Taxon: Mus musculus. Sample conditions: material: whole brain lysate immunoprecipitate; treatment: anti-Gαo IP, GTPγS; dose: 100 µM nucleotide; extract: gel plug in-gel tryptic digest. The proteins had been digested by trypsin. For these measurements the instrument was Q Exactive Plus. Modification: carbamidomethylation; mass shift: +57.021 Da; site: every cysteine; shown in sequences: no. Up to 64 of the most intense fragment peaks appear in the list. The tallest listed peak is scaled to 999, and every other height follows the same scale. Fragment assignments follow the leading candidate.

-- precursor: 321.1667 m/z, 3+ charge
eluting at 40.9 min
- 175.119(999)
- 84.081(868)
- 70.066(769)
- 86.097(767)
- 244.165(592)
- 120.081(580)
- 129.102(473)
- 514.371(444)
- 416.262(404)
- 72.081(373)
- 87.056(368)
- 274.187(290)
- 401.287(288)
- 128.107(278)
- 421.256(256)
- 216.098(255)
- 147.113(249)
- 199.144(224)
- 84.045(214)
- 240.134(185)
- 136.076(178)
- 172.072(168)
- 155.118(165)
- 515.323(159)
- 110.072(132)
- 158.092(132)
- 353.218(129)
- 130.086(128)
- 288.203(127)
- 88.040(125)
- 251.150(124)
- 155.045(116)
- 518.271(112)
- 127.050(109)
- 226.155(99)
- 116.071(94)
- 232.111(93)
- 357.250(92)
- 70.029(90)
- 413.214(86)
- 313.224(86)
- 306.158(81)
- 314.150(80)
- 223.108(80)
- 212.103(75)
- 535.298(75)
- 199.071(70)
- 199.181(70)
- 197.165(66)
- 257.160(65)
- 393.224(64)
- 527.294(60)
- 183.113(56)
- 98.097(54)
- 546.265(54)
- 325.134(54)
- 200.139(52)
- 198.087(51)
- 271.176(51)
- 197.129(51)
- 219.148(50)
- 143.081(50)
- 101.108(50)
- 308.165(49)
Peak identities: 175.119 (y_1), 274.187 (y_2), 421.256 (y_3), 535.298 (y_4), 216.098 (b_2), 158.092 (y_1-NH3), 257.160 (y_2-NH3), 518.271 (y_4-NH3), 308.165 (y_5-NH3²⁺), 198.087 (b_2-H2O), 199.071 (b_2-NH3), 87.056 (a_1), 70.066 (P immonium), 72.081 (V immonium), 120.081 (F immonium)
Suggested sequence: NTNPNFVR - 98%
PTMs: none
Calculated mass: 960.4777 Da
Precursor error: +0.6 ppm
Intensity explained: 35%
Bonds covered: 5 of 7
Order not fixed by the main ion series: N1-T2, N3-P4